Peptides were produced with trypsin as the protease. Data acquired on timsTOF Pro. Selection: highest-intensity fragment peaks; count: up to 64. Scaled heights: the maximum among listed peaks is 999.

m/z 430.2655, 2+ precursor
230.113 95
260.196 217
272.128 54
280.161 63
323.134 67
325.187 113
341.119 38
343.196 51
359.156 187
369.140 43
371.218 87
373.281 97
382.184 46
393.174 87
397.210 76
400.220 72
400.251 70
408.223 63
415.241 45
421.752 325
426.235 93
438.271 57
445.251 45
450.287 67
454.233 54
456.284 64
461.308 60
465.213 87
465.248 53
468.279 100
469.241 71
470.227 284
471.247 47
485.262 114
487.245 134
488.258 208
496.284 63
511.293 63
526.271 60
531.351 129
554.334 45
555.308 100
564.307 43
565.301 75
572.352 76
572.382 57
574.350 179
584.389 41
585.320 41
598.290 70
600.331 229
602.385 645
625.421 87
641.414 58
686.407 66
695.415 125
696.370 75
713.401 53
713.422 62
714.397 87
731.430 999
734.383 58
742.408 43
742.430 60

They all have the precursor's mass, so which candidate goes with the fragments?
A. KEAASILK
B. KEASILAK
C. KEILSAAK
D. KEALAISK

Candidate A. Matched b and y ions per candidate: 9 for A, 4 for B, 3 for C and 4 for D.

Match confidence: near certain, 99%
Explained peaks: 731.430: y7, 602.385: y6, 421.752: prec-NH3^2, 470.227: b5-NH3, 600.331: b6, 260.196: y2, 359.156: int(EAAS), 487.245: b5, 531.351: y5, 695.415: b7-H2O, 373.281: y3, 230.113: int(AAS), 714.397: y7-NH3, 400.220: b4, 469.241: b5-H2O, 713.422: b7, 343.196: int(AASI)